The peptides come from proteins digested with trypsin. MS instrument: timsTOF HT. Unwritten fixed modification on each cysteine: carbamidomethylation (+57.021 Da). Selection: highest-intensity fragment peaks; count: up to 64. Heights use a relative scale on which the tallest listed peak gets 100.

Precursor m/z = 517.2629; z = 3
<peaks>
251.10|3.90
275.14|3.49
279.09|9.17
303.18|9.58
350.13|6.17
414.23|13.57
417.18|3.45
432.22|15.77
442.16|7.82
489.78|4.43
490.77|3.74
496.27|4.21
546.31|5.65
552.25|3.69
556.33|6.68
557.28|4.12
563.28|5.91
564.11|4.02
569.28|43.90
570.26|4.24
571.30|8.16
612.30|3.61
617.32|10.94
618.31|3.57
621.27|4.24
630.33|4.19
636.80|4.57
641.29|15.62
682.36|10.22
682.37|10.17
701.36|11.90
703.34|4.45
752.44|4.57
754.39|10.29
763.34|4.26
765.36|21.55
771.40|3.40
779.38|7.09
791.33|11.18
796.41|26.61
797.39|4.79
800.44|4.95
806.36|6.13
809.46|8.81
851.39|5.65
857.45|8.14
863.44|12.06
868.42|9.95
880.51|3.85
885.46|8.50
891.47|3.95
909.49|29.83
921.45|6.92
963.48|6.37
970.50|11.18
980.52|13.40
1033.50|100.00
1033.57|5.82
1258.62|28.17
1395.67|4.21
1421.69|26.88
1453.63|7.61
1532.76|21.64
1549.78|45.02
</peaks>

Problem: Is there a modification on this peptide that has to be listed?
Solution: None.

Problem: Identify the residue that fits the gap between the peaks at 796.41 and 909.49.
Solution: Difference 113.08, in line with leucine or isoleucine (L/I) (residue mass 113.08).

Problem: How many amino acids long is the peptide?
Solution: It contains 12 residues.

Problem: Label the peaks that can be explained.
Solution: 303.18 [y2+ +QR]; 432.22 [y3+ +E]; 569.28 [y4+ +H]; 682.36 [y5+ +L]; 796.41 [y6+ +N]; 909.49 [y7+ +L]; 980.52 [y8+ +A]; 490.77 [y8++]; 1258.62 [y10+ +DY]; 1421.69 [y11+ +Y]; 570.26 [b4+]; 641.29 [b5+ +A]; 754.39 [b6+ +L]; 868.42 [b7+ +N]; 779.38 [y6-NH3+]; 891.47 [y7-H2O+]; 275.14 [b2-NH3+]; 552.25 [b4-H2O+]; 851.39 [b7-NH3+]; 963.48 [b8-H2O+]; 1549.78 [precursor+]; 442.16 [internal YDY]

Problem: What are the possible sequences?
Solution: KYDYALNLHEQR, firm